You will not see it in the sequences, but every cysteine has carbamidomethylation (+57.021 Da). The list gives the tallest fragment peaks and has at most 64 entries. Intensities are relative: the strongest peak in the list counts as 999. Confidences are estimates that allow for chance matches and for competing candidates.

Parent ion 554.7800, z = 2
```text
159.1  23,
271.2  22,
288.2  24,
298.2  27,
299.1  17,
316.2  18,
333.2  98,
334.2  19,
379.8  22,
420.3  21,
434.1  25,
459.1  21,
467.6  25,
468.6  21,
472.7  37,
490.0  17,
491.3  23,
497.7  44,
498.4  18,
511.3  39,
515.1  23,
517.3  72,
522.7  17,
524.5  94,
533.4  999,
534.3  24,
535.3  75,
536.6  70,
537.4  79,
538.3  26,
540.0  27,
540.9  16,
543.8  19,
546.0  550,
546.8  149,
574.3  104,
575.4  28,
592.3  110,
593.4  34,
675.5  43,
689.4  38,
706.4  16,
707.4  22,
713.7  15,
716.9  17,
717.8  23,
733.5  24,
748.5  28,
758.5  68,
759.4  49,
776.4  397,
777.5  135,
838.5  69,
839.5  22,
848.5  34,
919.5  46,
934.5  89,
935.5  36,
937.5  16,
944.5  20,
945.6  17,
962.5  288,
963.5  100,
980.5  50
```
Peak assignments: 159.1 = imm(W) | 271.2 = b2 | 333.2 = y2 | 420.3 = y3 | 535.3 = b4 | 546.0 = precursor-18(2+) | 574.3 = y5 | 592.3 = b5 | 593.4 = b5 isotope | 675.5 = y6 | 689.4 = b6 | 758.5 = b7-18 | 776.4 = b7 | 777.5 = b7 isotope | 838.5 = y7 | 839.5 = y7 isotope | 934.5 = a8 | 944.5 = b8-18 | 962.5 = b8 | 963.5 = b8 isotope
Possible peptides:
#1 (+43.01)-ARYTGPSWK: fairly confident
Mods: carbamylation on the N-terminus; Molecular formula: C50H73N15O14; Calculated monoisotopic mass: 1107.5461 Da; Mass error: -0.6 ppm; Explained intensity: 49%; Bond coverage: 7 of 8; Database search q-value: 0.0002; Protein: Small ribosomal subunit protein uS4 (rpsD, P21466); Observed mass: 1107.545 Da; Stretches of unproven order: A1-R2

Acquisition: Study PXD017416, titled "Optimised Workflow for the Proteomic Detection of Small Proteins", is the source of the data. Derived from Bacillus subtilis subsp. subtilis str. 168. Experimental condition: strain: 168 trp+; material: cells; extract: Lys-C digest; method: LTQ Orbitrap Elite, CID. Method used for fragmentation: CID. The fragment scans are low resolution (about ±0.5 m/z).